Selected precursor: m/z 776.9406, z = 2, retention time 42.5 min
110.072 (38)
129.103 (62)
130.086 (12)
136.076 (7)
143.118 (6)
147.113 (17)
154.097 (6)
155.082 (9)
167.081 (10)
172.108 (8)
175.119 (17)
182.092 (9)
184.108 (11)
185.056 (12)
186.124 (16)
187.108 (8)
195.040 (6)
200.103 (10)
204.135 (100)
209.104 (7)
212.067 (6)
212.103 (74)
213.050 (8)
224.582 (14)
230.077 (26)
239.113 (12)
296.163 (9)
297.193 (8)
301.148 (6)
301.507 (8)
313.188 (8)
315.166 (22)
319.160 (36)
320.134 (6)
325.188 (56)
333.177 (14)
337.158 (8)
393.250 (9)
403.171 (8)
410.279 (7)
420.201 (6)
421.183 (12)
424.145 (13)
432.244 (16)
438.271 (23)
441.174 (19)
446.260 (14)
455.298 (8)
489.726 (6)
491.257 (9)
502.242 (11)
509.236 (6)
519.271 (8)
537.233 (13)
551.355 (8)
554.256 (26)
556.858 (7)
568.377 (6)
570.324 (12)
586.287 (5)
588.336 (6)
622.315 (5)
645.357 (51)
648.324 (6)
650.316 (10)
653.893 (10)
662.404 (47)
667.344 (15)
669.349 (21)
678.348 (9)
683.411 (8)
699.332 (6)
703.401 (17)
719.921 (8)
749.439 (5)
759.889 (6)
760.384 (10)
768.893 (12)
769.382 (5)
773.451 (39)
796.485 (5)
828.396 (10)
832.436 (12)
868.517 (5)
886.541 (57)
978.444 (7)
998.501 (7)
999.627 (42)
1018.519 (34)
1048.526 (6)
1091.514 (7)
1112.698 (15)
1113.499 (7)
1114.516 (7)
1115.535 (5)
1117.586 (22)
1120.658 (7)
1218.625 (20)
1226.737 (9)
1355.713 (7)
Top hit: DNPNLIIKGGVLDGK
Reliability: 0.99
Not ruled out: none in contention
Formula: C68H117N19O22
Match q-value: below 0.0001
Neutral mass: 1551.867 Da
Ions assigned:
147.113: y1 +K
204.135: y2 +G
319.160: y3 +D
432.244: y4 +L
588.336: y6 +GV
645.357: y7 +G
773.451: y8 +K
886.541: y9 +I
999.627: y10 +I
1112.698: y11 +L
556.858: y11++
1226.737: y12 +N
662.404: y13++ +P
230.077: b2 +DN
441.174: b4 +PN
554.256: b5 +L
667.344: b6 +I
129.103: y1-H2O
130.086: y1-NH3
186.124: y2-H2O
187.108: y2-NH3
301.148: y3-H2O
570.324: y6-H2O
868.517: y9-H2O
653.893: y13-NH3++
212.067: b2-H2O
213.050: b2-NH3
424.145: b4-NH3
537.233: b5-NH3
650.316: b6-NH3
184.108: NP-CO internal
212.103: NP internal
325.188: PNL internal
438.271: PNLI internal
551.355: PNLII internal

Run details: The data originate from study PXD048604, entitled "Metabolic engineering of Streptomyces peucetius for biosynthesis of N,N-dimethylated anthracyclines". The sample material stems from Streptomyces peucetius subsp. caesius. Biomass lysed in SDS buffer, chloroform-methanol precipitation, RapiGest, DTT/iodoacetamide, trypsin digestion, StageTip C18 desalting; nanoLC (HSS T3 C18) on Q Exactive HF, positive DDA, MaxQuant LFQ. Enzyme: trypsin. Acquisition: HCD on Q Exactive HF.